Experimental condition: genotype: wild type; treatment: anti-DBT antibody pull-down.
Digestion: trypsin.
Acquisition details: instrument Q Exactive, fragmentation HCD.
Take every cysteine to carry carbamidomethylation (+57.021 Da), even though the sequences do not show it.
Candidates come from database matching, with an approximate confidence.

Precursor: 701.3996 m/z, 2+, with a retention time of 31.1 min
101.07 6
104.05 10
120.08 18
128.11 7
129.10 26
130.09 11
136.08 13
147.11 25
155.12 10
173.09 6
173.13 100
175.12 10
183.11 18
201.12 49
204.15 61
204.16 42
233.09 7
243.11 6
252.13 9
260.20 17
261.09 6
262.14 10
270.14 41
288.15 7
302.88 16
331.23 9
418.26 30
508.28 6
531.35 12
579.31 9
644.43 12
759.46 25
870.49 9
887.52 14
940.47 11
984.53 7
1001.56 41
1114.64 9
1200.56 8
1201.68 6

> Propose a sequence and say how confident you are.
LSSLNQDLLSALK
Conf.: confident
Also possible: none found

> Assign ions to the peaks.
101.07 -> imm(Q), 129.10 -> y1-H2O, 130.09 -> y1-NH3, 147.11 -> y1, 173.13 -> a2, 183.11 -> b2-H2O, 201.12 -> b2, 243.11 -> internal NQ, 260.20 -> y2, 270.14 -> b3-H2O, 288.15 -> b3, 331.23 -> y3, 418.26 -> y4, 531.35 -> y5, 644.43 -> y6, 759.46 -> y7, 870.49 -> y8-NH3, 887.52 -> y8, 984.53 -> b9, 1001.56 -> y9, 1114.64 -> y10, 1201.68 -> y11

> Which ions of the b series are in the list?
b2, b3 and b9.